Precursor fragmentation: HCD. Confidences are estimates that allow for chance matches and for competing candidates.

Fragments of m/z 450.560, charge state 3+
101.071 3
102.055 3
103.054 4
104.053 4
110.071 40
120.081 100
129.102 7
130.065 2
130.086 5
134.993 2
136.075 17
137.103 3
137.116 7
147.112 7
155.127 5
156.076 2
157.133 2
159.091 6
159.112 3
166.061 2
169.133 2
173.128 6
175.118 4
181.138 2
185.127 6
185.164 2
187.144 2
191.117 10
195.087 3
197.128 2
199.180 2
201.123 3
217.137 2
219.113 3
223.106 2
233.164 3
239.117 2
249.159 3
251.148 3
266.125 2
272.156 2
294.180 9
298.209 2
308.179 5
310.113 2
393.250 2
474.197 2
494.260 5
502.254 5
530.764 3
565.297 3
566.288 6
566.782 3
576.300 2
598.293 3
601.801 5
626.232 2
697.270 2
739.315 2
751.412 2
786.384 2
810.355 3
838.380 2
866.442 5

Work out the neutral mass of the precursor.
Computed: 1348.658 Da. Method: (m/z − 1.00728) × 3.

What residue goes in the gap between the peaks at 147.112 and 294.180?
With a residue mass of 147.068, phenylalanine (F) matches the gap of 147.068.

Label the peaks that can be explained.
147.112 → y1
294.180 → y2
393.250 → y3
197.128 → y3++
751.412 → y7
866.442 → y8
502.254 → y9++
530.764 → y10++
566.288 → y11++
601.801 → y12++
219.113 → b2
129.102 → y1-H2O
130.086 → y1-NH3
191.117 → a2
195.087 → internal GH
266.125 → internal AGH
310.113 → internal GHD
104.053 → Imm-M
110.071 → Imm-H
120.081 → Imm-F

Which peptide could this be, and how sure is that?
FAAGHDGGMIVFK
Confidence in the match: 99%

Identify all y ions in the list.
y1, y2, y3, y7, y8, y9, y10, y11 and y12.